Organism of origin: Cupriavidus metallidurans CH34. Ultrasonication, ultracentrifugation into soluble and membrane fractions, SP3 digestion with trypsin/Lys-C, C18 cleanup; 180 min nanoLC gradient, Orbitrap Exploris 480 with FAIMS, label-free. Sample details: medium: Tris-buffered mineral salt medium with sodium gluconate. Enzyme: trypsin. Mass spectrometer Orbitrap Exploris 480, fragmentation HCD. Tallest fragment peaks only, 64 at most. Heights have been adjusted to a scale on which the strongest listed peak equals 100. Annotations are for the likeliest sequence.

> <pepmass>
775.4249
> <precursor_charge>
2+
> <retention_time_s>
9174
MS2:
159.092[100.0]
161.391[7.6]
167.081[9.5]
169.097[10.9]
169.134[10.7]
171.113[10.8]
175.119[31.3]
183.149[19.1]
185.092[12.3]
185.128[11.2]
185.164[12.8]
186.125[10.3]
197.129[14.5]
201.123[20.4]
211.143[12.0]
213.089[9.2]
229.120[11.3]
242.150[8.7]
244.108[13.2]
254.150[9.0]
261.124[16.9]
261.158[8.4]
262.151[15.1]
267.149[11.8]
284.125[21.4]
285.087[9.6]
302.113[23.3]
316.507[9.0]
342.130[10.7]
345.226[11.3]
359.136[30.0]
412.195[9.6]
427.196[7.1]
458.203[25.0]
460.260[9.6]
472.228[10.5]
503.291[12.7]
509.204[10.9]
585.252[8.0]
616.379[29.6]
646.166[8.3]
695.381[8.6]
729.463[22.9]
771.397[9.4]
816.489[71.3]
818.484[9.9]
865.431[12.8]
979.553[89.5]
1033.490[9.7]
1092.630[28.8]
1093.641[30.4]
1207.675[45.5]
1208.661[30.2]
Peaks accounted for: 159.092 imm. W, 979.553 y8, 816.489 y7, 1207.675 y10, 175.119 y1, 1093.641 y9 iso1, 359.136 int(GWD), 616.379 y5, 1092.630 y9, 458.203 b4, 302.113 int(WD), 729.463 y6, 201.123 int(SL), 262.151 y2, 244.108 int(GW), 503.291 y4, 229.120 int(DL), 242.150 int(LQ)
Top hit: VGWDLYSLLQISR
Probability: 0.99
Modifications: none; Elemental formula: C72H112N18O20; Protein match: Nitroreductase (Rmet_1203, Q1LP37); Protein positions: 104-116; Order taken from the database: V1-W3, Q10-I11